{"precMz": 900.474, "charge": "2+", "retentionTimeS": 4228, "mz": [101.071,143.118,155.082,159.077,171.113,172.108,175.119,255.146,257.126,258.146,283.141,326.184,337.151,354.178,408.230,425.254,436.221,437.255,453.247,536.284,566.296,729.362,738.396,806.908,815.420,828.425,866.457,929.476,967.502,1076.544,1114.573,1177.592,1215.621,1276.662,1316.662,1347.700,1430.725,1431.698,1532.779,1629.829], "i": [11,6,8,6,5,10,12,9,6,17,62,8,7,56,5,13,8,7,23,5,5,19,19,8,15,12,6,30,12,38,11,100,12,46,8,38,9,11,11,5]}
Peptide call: VAPGQAVTFTVYEYVR (prob. 99%)
Elemental formula: C84H126N20O24
Theoretical neutral mass: 1798.9254 Da
Explained intensity: 78%
Cleavages seen: 12 of 15
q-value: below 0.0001
Protein: Succinate/fumarate mitochondrial transporter (SFC1, P33303)
Position in protein: 286-301
Order not fixed by the main ion series: V1-A2, G4-Q5, Y14-V15
Matched peaks: 101.071 is imm Q | 143.118 is a2 | 155.082 is internal PG | 171.113 is b2 | 175.119 is y1 | 257.126 is internal GQA | 283.141 is internal PGQ | 354.178 is internal APGQ | 425.254 is a5 | 436.221 is b5-NH3 | 437.255 is y3 | 453.247 is b5 | 566.296 is y4 | 729.362 is y5 | 806.908 is y14-NH3++ | 815.420 is y14++ | 828.425 is y6 | 929.476 is y7 | 1076.544 is y8 | 1177.592 is y9 | 1276.662 is y10 | 1347.700 is y11 | 1532.779 is y13 | 1629.829 is y14

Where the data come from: Origin (species): Saccharomyces cerevisiae. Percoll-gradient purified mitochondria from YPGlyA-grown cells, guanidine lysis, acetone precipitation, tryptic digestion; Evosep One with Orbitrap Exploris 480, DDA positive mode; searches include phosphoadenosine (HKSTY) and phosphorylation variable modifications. Experimental condition: material: mitochondria; genotype: wild type; method: Orbitrap Exploris 480, DDA positive mode. The digest was prepared with trypsin. Peptides were fragmented with HCD.